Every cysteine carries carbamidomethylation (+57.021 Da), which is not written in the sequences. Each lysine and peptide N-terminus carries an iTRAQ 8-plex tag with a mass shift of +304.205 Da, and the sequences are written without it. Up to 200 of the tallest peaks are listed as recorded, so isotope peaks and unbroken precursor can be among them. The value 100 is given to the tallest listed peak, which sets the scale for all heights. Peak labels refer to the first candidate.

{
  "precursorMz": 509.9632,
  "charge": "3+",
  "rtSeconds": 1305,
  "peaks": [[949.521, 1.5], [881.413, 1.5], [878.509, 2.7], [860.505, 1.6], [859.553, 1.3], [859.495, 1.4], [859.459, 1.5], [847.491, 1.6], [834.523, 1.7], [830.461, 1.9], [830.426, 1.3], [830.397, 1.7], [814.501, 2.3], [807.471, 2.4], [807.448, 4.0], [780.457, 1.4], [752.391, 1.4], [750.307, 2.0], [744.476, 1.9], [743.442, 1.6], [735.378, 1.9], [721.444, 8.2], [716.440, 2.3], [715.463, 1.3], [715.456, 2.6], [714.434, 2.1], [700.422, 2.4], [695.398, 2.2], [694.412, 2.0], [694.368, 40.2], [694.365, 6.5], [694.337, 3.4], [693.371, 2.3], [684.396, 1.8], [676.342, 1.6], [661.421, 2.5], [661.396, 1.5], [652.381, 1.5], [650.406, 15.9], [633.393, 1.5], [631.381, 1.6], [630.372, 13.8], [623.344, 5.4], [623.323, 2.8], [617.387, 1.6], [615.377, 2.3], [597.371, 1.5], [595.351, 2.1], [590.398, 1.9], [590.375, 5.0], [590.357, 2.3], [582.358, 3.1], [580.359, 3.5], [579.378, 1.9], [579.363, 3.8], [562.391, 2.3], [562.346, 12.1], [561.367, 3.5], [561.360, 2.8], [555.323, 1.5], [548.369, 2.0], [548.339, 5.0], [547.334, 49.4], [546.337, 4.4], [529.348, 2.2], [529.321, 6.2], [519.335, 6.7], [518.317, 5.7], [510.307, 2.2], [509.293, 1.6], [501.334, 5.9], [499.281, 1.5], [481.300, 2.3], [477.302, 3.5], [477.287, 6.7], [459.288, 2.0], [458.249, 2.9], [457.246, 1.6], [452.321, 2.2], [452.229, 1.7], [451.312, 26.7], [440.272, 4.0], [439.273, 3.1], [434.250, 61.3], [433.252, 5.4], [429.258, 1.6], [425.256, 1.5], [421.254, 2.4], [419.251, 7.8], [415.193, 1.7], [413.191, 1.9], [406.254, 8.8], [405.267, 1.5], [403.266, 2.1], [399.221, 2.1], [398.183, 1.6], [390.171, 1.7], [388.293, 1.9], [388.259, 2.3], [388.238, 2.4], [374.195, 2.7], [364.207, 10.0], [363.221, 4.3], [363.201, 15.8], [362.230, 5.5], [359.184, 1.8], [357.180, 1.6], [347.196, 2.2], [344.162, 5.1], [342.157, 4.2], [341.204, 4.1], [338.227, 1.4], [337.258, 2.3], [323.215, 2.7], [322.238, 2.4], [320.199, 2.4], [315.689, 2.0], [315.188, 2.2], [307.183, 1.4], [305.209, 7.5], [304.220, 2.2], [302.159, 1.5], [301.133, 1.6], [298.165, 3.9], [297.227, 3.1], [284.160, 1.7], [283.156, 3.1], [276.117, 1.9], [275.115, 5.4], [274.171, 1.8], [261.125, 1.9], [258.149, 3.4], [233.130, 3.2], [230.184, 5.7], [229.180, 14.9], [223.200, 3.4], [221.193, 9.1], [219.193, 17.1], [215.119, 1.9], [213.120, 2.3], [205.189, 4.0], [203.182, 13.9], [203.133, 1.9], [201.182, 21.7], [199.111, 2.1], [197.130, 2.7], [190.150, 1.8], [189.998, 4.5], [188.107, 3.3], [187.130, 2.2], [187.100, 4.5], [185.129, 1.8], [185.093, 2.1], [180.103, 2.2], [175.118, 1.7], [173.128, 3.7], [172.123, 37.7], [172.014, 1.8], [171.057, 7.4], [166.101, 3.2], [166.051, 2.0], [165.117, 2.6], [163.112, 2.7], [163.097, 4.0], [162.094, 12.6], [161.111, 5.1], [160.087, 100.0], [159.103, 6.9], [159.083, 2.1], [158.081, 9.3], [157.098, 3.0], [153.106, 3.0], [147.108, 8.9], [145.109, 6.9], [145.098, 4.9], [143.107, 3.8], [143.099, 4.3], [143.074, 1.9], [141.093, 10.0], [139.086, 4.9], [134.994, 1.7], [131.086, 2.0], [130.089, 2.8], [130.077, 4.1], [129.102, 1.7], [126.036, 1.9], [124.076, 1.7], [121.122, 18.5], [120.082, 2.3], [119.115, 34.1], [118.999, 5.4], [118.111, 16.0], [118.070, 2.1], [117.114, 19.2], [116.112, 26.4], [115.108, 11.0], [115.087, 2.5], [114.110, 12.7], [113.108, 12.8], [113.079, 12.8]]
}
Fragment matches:
y1 451.312
y2 579.363
y3 650.406
y4 721.444
y5 834.523
b1 434.250
b2 547.334
b3 694.368
b4 807.448
b6 949.521
y2-H2O 561.360
y2-NH3 562.346
b2-H2O 529.321
b3-CH4SO 630.372
a1 406.254
a2 519.335
tag ion 305.209
tag reporter 113.108
tag reporter 114.110
tag reporter 115.108
tag reporter 116.112
tag reporter 117.114
tag reporter 118.111
tag reporter 119.115
tag reporter 121.122
b2 isotope 548.339
b3-CH4SO isotope 631.381
Likeliest peptide: EIM[Oxidation]IAAQK
Probability correct: 90%
PTMs: oxidation on M3
Theoretical neutral mass: 1526.8952 Da
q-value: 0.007
Observed mass: 1526.868 Da
Stretches of unproven order: none

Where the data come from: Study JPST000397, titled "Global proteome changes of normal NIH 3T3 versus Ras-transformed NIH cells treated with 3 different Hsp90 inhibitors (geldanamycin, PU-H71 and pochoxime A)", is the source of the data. Taxonomy: Mus musculus. An isogenic pair of normal and Ras-transformed NIH-3T3 mouse fibroblasts was used to test how three chemically different Hsp90 inhibitors (geldanamycin, PU-H71, pochoxime A) change the proteome, and whether transformed cells are more sensitive. Cells were treated at IC25 doses or with DMSO for 24 h, and the eight conditions were multiplexed with iTRAQ 8-plex in three biological experiments, each fractionated before LC-MS/MS. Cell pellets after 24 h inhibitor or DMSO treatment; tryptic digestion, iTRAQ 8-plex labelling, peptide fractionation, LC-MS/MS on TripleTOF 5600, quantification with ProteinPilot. Digestion: trypsin. The measurements were made on TripleTOF 5600.